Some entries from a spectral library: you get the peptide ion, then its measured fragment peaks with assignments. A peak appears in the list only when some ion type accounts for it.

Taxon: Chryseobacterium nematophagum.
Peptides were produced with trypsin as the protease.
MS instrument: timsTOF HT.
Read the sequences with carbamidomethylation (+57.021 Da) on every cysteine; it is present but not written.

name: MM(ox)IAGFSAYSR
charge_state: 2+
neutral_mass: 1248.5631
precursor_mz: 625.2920
peak_mz: [279.084, 328.171, 392.170, 425.214, 496.259, 559.769, 583.287, 730.353, 787.375, 825.357, 858.410, 954.480, 971.494, 1054.539]
i: [95, 39, 167, 40, 46, 47, 209, 151, 943, 31, 999, 37, 939, 34]
annotation: ["b2", "b3-CH4SO", "b3", "y3", "y4", "y10^2", "y5", "y6", "y7", "b8", "y8", "y9-NH3", "y9", "y10-CH4SO"]
Match confidence: probable, 95%
Also possible: M(ox)MIAGFSAYSR (outside chance, 5%)

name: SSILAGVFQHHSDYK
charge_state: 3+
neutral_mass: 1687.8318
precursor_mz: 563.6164
peak_mz: [270.143, 310.171, 512.230, 531.241, 580.779, 644.810, 649.294, 692.342, 701.354, 757.898, 786.359, 914.419, 1061.478, 1217.573, 1270.594, 1288.615, 1401.691]
i: [70, 127, 187, 156, 70, 570, 163, 91, 303, 96, 156, 155, 176, 620, 231, 999, 585]
annotation: ["b3-H2O", "y2", "y4", "y8^2", "y9^2", "y11^2", "y5", "y12-H2O^2", "y12^2", "y13^2", "y6", "y7", "y8", "y10", "y11-H2O", "y11", "y12"]
Match confidence: secure, 99%